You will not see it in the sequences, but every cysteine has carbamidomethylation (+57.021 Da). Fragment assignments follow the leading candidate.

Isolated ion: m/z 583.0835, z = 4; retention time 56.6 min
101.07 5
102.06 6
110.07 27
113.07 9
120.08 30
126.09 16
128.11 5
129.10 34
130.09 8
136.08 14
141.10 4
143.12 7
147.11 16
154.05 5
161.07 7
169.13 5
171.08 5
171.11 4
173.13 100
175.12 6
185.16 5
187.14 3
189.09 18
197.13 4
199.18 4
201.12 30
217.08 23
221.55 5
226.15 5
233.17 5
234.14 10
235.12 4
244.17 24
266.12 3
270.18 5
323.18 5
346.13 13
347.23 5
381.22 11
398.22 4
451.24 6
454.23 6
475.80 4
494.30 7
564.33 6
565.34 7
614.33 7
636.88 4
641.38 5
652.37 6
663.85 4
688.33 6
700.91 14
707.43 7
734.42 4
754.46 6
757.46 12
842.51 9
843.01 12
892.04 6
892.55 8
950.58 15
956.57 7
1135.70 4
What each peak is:
| m/z | ion |
|---|---|
| 102.06 | E immonium |
| 110.07 | H immonium |
| 120.08 | F immonium |
| 129.10 | y1-H2O |
| 130.09 | y1-NH3 |
| 147.11 | y1 |
| 226.15 | y2-H2O |
| 244.17 | y2 |
| 266.12 | internal GAH |
| 323.18 | internal HGK |
| 346.13 | internal SEE |
| 381.22 | y3 |
| 398.22 | internal FLH |
| 475.80 | y8++ |
| 636.88 | y11++ |
| 641.38 | y5 |
| 700.91 | y13++ |
| 707.43 | internal PVIFLH |
| 754.46 | y6 |
| 757.46 | y14++ |
| 950.58 | y8 |
| 1135.70 | y10 |
Best hit: (carb)-SLSEEVKIGAHGKPVIFLHPK
Reliability: probable
Could also be: SLSEEVK(carb)IGAHGKPVIFLHPK (unlikely)
Same sequence; the site is what is uncertain.
PTMs: carbamylation on the N-terminus
Molecular formula: C107H173N29O29
Bond coverage: 10 of 20
Taxon: Homo sapiens
Observed mass: 2328.305 Da
Order not shown by the fragments: S1-K7, G9-A10, G12-K13, P14-V15, F17-L18

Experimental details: Sample from Homo sapiens. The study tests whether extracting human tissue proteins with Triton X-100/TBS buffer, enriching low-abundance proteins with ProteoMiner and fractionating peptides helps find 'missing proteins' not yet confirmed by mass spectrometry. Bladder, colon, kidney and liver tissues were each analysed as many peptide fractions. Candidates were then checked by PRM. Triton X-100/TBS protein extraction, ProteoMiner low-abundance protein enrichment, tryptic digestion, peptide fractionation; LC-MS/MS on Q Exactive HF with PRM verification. Conditions of this sample: material: liver tissue; method: LC-MS/MS, Q Exactive HF. Proteins were proteolysed with trypsin. The data were collected using HCD fragmentation.